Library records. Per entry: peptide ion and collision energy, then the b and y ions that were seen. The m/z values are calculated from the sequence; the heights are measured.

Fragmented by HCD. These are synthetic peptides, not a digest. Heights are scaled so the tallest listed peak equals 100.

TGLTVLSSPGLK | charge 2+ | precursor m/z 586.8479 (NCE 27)
• [147.113,17] = y1
• [159.076,13] = b2
• [260.197,3] = y2
• [272.160,30] = b3
• [373.208,26] = b4
• [414.271,22] = y4
• [472.277,11] = b5
• [501.303,17] = y5
• [507.813,3] = y10++
• [588.335,55] = y6
• [672.393,38] = b7
• [701.419,100] = y7
• [800.488,57] = y8
• [901.535,66] = y9

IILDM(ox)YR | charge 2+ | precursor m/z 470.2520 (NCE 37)
• [175.119,41] = y1
• [227.175,47] = b2
• [338.182,19] = y2
• [357.168,1] = y5++
• [413.710,1] = y6++
• [485.218,43] = y3
• [600.245,46] = y4
• [713.329,100] = y5
• [826.413,18] = y6

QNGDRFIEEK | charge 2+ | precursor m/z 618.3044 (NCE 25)
• [147.113,48] = y1
• [243.109,8] = b2
• [276.155,84] = y2
• [405.198,17] = y3
• [415.157,8] = b4
• [545.252,22] = b9++
• [821.452,24] = y6
• [831.411,21] = b7
• [960.453,100] = b8
• [993.500,13] = y8
• [1089.496,51] = b9
• [1107.543,17] = y9

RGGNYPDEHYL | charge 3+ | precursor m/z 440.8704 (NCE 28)
• [132.102,2] = y1
• [214.130,1] = b2
• [271.151,6] = b3
• [295.165,3] = y2
• [385.194,100] = b4
• [387.177,15] = y6++
• [432.224,7] = y3
• [468.709,1] = y7++
• [513.723,1] = b9++
• [548.258,19] = b5
• [561.267,5] = y4
• [676.294,9] = y5
• [760.337,1] = b7
• [773.346,17] = y6
• [889.380,1] = b8

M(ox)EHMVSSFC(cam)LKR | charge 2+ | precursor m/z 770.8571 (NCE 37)
• [175.119,65] = y1
• [303.214,11] = y2
• [414.144,43] = b3
• [416.298,9] = y3
• [545.185,9] = b4
• [632.818,25] = y10++
• [697.339,10] = y11++
• [810.429,24] = y6
• [897.461,87] = y7
• [996.530,100] = y8
• [1127.570,90] = y9
• [1264.629,22] = y10